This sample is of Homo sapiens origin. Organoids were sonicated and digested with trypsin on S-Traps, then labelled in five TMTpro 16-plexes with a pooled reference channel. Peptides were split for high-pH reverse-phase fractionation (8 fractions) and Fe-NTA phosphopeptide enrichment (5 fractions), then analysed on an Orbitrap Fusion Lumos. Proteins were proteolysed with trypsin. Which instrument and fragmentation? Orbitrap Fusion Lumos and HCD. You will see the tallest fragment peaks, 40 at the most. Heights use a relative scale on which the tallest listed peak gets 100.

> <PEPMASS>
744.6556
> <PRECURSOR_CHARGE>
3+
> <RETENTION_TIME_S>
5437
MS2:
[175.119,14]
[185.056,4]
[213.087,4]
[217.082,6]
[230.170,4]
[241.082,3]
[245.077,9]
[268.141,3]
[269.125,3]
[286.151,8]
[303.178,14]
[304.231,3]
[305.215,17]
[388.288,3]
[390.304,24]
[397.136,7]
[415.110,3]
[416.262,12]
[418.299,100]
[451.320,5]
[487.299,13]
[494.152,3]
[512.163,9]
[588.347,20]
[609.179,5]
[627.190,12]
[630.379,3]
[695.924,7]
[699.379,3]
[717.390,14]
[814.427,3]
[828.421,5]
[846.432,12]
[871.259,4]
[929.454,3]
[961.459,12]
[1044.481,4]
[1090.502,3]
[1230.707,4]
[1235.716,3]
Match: (tmtpro)-LPDS(ph)DDDEDEETAIQR
Est. probability: 0.99
Modified residues: a TMTpro tag on the N-terminus and phosphorylation on S4
Molecular formula: C81[13C]7H140N21[15N]2O42P
Precursor mass error: +0.5 ppm
Explained intensity: 79%
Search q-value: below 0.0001
Order not shown by the fragments: P2-D3, S4-D7
Matched peaks:
- y(1), 175.119
- y(2), 303.178
- y(3), 416.262
- y(4), 487.299
- y(5), 588.347
- y(6), 717.390
- y(7), 846.432
- y(8), 961.459
- y(9), 1090.502
- b(1), 418.299
- b(3), 630.379
- y(2)-NH3, 286.151
- y(6)-H2O, 699.379
- y(7)-H2O, 828.421
- b(5)-H3PO4, 814.427
- b(6)-H3PO4, 929.454
- b(7)-H3PO4, 1044.481
- a(1), 390.304
- internal PD, 213.087
- internal DE-CO, 217.082
- internal DE, 245.077
- tag ion, 305.215